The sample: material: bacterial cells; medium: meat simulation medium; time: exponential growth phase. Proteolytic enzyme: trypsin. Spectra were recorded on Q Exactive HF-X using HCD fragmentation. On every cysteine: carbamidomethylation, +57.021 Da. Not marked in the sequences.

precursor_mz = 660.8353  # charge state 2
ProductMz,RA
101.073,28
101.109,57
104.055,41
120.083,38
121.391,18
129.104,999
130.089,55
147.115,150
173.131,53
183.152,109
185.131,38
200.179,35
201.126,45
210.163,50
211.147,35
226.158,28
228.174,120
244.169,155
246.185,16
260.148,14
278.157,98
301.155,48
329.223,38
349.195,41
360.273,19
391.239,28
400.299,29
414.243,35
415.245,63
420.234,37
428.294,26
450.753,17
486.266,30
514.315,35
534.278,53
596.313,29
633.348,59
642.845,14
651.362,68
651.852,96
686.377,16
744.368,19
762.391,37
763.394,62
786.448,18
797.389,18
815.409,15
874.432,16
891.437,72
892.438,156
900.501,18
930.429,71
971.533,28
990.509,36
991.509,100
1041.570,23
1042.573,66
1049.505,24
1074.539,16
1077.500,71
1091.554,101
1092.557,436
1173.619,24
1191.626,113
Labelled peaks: 147.12 y1 +K, 244.17 y2 +P, 391.24 y3 +F, 1191.63 y10, 596.31 y10 2+, 930.43 b8, 1077.50 b9 +F, 129.10 y1-H2O, 130.09 y1-NH3, 226.16 y2-H2O, 1049.51 a9, 101.11 imm. K, 120.08 imm. F
Proposed peptide: ELRDDTAEFPK - fairly high, 90%
Calculated mass: 1319.6357 Da | Precursor error: +15.4 ppm | Intensity explained: 40% | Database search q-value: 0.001 | Source protein: Glycosyltransferase family 2 protein (CKN69_00245, A0A2R7ZXP6) | Residues: 163-173 | Organism: Carnobacterium divergens | Precursor neutral mass: 1319.656 Da | Residues the ladder does not order: L2-E8
Looks chimeric with: KVTVEEVNAAMK [z=2] - 228.17 b2, 278.16 y2, 329.22 b3, 349.20 y3, 420.23 y4, 428.29 b4, 534.28 y5, 633.35 y6, 686.38 b6, 762.39 y7, 891.44 y8, 990.51 y9, 1041.57 b10, 1091.55 y10